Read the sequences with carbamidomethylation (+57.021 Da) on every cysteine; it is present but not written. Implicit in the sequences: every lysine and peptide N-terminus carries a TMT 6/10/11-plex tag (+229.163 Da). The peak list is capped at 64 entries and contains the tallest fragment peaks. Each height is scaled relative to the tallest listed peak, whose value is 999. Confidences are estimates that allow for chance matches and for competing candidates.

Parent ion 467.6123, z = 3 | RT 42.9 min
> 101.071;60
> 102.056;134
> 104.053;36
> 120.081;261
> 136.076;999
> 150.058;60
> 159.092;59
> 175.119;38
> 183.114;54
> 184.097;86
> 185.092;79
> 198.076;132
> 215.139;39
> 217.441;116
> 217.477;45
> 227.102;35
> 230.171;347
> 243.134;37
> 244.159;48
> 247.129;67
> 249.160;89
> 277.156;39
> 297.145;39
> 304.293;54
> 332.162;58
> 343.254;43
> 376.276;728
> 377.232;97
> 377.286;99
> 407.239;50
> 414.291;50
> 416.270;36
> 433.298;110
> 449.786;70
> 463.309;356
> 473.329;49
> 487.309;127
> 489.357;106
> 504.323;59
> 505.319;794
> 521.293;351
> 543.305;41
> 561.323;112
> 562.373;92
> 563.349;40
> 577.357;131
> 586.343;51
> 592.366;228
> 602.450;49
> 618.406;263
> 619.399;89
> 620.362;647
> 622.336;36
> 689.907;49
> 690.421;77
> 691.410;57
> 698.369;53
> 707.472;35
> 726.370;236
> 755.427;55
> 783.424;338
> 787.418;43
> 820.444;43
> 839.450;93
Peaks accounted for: 376.276: y1, 505.319: y2, 618.406: y3, 521.293: b3, 620.362: b4, 783.424: b5, 487.309: y2-H2O, 244.159: y2-H2O²⁺, 592.366: a4, 755.427: a5, 215.139: int. LE-CO, 243.134: int. LE, 249.160: int. YL-CO, 277.156: int. YL, 102.056: immonium E, 120.081: immonium F, 136.076: immonium Y, 230.171: intact tag
Potential peptides: {"FSGVYLEK": "99%"}
Modifications: only the fixed ones
Elemental formula: C61[13C]8H107N11[15N]2O17
Calculated mass: 1399.8117 Da
Mass error: +2.4 ppm
Bond coverage: 5 of 7
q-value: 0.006
From protein: Similar to indolethylamine N-methyltransferase, isoform CRA_a (Inmt, A6K0X3)
Organism: Rattus norvegicus

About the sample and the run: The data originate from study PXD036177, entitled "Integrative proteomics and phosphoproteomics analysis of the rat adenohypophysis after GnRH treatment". The origin of the sample is Rattus norvegicus. Sample conditions: material: adenohypophysis; multiplexed conditions: negative control and GnRH (gonadorelin) treated. The enzyme used for digestion was trypsin. Instrument: Q Exactive HF; fragmentation: HCD.